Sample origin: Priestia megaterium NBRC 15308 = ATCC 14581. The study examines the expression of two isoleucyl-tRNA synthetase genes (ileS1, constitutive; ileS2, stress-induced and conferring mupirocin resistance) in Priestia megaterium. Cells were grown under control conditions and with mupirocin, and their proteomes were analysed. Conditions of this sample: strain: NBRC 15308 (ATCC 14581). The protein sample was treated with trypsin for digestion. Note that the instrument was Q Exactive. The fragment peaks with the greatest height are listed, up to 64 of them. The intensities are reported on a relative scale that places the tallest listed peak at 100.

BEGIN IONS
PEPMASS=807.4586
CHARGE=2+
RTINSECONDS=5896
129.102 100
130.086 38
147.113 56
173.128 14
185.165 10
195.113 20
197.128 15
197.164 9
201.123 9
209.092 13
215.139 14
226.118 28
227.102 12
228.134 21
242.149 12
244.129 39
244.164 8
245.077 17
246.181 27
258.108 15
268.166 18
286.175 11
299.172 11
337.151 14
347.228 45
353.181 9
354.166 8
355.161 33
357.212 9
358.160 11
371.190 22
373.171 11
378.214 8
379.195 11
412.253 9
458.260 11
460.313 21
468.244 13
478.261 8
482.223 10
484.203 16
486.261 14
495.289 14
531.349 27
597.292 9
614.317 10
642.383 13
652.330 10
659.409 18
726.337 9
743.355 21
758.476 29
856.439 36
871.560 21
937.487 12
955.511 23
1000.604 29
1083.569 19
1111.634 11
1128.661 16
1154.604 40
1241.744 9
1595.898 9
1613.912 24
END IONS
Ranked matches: {"KDELQEIVQALTVK": "very high, 99%"}
Modifications: none; Molecular formula: C71H124N18O24; Error: -0.6 ppm; Bond coverage: 12 of 13; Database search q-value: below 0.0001; Protein match: Chaperone protein DnaK (dnaK, P05646); Organism: Priestia megaterium; Observed mass: 1612.903 Da; Order taken from the database: K1-D2
Peaks accounted for:
y1 147.11
y2 246.18
y3 347.23
y4 460.31
y5 531.35
y6 659.41
y7 758.48
y8 871.56
y9 1000.60
y10 1128.66
y11 1241.74
b2 244.13
b3 373.17
b4 486.26
b5 614.32
b6 743.36
b7 856.44
b8 955.51
b8(2+) 478.26
b9 1083.57
b10 1154.60
y1-18 129.10
y1-17 130.09
y6-17 642.38
y10-17 1111.63
b2-18 226.12
b2-17 227.10
b3-18 355.16
b4-18 468.24
b5-17 597.29
a4 458.26
prec 1613.91
int TV-28 173.13
int LT-18 197.13
int TV 201.12
int LT 215.14
int VQ 228.13
int LQ 242.15
int DE 245.08
int QE 258.11
int ALT-18 268.17
int ALT 286.18
int VQA 299.17
int ELQ-18 353.18
int DEL 358.16
int ELQ 371.19
int IVQA 412.25